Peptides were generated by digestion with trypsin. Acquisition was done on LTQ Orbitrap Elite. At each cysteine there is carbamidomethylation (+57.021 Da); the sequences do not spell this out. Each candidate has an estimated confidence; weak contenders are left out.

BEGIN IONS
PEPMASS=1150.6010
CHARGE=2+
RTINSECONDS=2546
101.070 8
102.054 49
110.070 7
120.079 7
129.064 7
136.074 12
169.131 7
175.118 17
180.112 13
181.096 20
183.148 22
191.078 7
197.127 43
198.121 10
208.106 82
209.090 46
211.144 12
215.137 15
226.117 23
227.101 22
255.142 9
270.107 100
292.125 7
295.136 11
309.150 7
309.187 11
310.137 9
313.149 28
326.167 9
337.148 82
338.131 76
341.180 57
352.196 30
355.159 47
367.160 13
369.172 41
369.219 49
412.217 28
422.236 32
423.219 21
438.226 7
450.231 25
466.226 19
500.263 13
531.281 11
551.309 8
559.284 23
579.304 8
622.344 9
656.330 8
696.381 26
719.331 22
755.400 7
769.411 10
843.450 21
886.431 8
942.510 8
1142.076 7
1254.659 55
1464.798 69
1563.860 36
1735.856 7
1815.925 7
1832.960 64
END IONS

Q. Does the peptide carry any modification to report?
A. No, none to report.

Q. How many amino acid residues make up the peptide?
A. 21 residues.

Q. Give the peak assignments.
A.
a1	101.070
immonium E	102.054
immonium F	120.079
int. VP-CO	169.131
y1	175.118
int. IP-CO	183.148
int. VP	197.127
a2	198.121
b2-H2O	208.106
b2-NH3	209.090
int. IP	211.144
b2	226.117
int. PE	227.101
y2-NH3	255.142
int. PGD	270.107
int. PSQ-H2O	295.136
int. PSQ	313.149
b3-H2O	337.148
b3-NH3	338.131
y3-NH3	352.196
b3	355.159
int. PGDV	369.172
y3	369.219
int. PSQV	412.217
b4-H2O	450.231
int. PGDVP	466.226
y4	500.263
int. PSQVF	559.284
y10++	579.304
y6	696.381
b7-H2O	719.331
y7	843.450
y8	942.510
y11	1254.659
y13	1464.798
y14	1563.860
y17-NH3	1815.925
y17	1832.960

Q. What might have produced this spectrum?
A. QPEIPGDVPIPSQVFPVMPPR
Confidence: 99%

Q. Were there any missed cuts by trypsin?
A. Zero.

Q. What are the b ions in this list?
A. b2 and b3.